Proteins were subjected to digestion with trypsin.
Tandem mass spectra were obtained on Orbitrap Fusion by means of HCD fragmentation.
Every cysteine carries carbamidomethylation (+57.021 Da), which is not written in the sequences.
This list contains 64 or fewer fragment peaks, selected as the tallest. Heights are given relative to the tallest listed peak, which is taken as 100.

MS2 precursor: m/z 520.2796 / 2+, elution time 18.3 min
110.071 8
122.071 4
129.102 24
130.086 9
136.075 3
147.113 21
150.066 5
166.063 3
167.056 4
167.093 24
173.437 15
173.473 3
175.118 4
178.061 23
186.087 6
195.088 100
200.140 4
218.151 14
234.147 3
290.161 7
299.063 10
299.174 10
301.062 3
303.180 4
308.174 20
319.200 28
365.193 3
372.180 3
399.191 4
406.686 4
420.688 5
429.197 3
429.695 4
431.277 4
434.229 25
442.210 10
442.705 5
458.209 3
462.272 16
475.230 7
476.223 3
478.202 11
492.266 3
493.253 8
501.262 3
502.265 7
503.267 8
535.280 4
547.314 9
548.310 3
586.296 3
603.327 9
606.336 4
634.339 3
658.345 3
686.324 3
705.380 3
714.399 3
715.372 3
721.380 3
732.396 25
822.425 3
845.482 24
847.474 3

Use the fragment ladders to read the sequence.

Neutral mass 1038.545 Da (precursor m/z 520.2796, 2+).

The y series goes from the C-terminus, and its starting value is water plus a proton (19.018):
y1 147.113: +128.095 = K
y2 218.151: +71.038 = A
y3 319.200: +101.049 = T
y4 434.229: +115.029 = a gap consistent with D
y5 547.314: +113.085 = L/I
y7 732.396: +185.082 = tentatively A + N, or G + Q, order unknown
y8 845.482: +113.086 = L/I
Delta (MH+ - last y): 194.07 = tentatively G + H, order unknown

Reading the b ions from the N-terminus, with a proton (1.007) as the start:
b2 195.088: +194.081 = tentatively G + H, order unknown
b3 308.174: +113.086 = L/I
b4 365.193: +57.019 = G
b5 493.253: +128.060 = Q
b6 606.336: +113.083 = L/I
b7 721.380: +115.044 = a gap consistent with D
b8 822.425: +101.045 = T
From the end of the b ladder to the whole peptide (MH+, less water): 199.12 = tentatively A + K, order unknown

Combined: {194.081}LGQL{115.044}TAK. These steps give only the mass of each gap. Read L as L or I.

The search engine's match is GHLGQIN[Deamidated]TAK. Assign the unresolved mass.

- GH: calculated 194.080, observed 194.081
- N[Deamidated]: calculated 115.027, observed 115.044
Total: 1038.546 Da calculated, 1038.545 Da from the precursor.

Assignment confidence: near certain
Ions assigned: 110.07 -> imm. H; 129.10 -> y1-H2O; 130.09 -> y1-NH3; 147.11 -> y1; 167.09 -> a2; 186.09 -> int(GQ); 195.09 -> b2; 200.14 -> y2-H2O; 218.15 -> y2; 290.16 -> b3-H2O; 299.17 -> int(LGQ); 308.17 -> b3; 319.20 -> y3; 365.19 -> b4; 434.23 -> y4; 476.22 -> b5-NH3; 493.25 -> b5; 547.31 -> y5; 606.34 -> b6; 658.35 -> y6-NH3; 715.37 -> y7-NH3; 721.38 -> b7; 732.40 -> y7; 822.43 -> b8; 845.48 -> y8